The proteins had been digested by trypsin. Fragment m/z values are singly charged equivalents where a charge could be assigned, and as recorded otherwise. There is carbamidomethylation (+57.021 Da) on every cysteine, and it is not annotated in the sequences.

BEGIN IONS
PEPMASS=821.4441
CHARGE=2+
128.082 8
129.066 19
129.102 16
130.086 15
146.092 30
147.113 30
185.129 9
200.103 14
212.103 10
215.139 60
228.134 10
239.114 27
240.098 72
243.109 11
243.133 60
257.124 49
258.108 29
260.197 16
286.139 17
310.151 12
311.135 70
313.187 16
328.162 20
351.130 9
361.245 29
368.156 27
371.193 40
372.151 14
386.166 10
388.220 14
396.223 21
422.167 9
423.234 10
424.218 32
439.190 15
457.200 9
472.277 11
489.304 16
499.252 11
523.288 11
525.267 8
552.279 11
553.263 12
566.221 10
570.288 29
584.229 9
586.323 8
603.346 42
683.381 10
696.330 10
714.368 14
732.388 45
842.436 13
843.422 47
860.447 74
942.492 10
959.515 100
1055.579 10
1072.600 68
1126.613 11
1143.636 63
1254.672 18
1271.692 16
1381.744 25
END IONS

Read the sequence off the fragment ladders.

From precursor m/z 821.4441 and charge 2+, the neutral mass comes to 1640.874 Da.

Stepping through the y ions from the C-terminus, beginning from water plus a proton (19.018):
y1 147.113: +128.095 = K
y2 260.197: +113.084 = L/I
y3 361.245: +101.048 = T
y4 489.304: +128.059 = Q
y5 603.346: +114.042 = N
y6 732.388: +129.042 = E
y7 860.447: +128.059 = Q
y8 959.515: +99.068 = V
y9 1072.600: +113.085 = L/I
y10 1143.636: +71.036 = A
y11 1271.692: +128.056 = Q
What is left from the last y ion to MH+: 370.19 = an unresolved gap

From the N-terminus, the b series, with one proton (1.007) as its origin:
b2 243.133: +242.126 = a gap that could be E + L/I, or K + N
b3 371.193: +128.060 = Q
b4 499.252: +128.059 = Q
b5 570.288: +71.036 = A

Sequence with mass gaps: [242.126]QQALVQENQTLK. Read L as L or I.

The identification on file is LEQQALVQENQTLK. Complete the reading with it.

LE weighs 242.127, for the gap of 242.126.
Total: 1640.873 Da calculated, 1640.874 Da from the precursor.

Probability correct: 0.99
Fragment assignments: 129.102 [y1-H2O], 130.086 [y1-NH3], 147.113 [y1], 185.129 [int AL], 200.103 [int QA], 215.139 [a2], 228.134 [int VQ], 240.098 [int EQ-H2O], 243.109 [int NQ], 243.133 [b2], 257.124 [int QQ], 258.108 [int EQ], 260.197 [y2], 313.187 [int QAL], 328.162 [int QQA], 361.245 [y3], 368.156 [int EQQ-H2O], 371.193 [b3], 372.151 [int QEN], 386.166 [int EQQ], 472.277 [y4-NH3], 489.304 [y4], 499.252 [b4], 552.279 [b5-H2O], 553.263 [b5-NH3], 570.288 [b5], 586.323 [y5-NH3], 603.346 [y5], 732.388 [y6], 842.436 [y7-H2O], 843.422 [y7-NH3], 860.447 [y7], 942.492 [y8-NH3], 959.515 [y8], 1055.579 [y9-NH3], 1072.600 [y9], 1126.613 [y10-NH3], 1143.636 [y10], 1254.672 [y11-NH3], 1271.692 [y11], 1381.744 [y12-H2O]